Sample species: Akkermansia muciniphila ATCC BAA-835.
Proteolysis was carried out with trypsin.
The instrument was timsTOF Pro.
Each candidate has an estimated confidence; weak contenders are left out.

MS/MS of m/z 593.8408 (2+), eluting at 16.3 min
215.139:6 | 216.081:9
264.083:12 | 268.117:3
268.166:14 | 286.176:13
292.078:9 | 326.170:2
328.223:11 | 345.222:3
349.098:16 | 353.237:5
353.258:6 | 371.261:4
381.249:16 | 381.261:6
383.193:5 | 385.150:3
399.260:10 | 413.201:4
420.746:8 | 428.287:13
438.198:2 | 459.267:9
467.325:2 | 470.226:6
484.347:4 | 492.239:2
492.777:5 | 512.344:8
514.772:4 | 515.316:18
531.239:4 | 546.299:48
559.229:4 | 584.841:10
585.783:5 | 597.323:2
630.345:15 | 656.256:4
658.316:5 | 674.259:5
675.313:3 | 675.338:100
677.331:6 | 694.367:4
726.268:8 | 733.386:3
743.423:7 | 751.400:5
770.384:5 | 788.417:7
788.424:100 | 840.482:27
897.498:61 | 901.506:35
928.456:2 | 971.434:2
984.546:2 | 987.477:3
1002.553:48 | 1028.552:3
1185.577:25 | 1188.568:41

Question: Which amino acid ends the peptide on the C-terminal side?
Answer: R, arginine.

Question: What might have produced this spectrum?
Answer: AITLIESNAVR
Confidence: 0.99

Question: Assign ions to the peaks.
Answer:
| m/z | ion |
|---|---|
| 675.338 | y6 |
| 788.424 | y7 |
| 1002.553 | y9 |
| 546.299 | y5 |
| 901.506 | y8 |
| 381.249 | b4-H2O |
| 268.166 | b3-H2O |
| 286.176 | b3 |
| 328.223 | int. ITL |
| 399.260 | b4 |
| 584.841 | precursor-H2O 2+ |
| 459.267 | y4 |
| 512.344 | b5 |
| 215.139 | int. IT |
| 492.777 | y9-H2O 2+ |
| 658.316 | y6-NH3 |
| 484.347 | a5 |
| 345.222 | y3 |
| 984.546 | y9-H2O |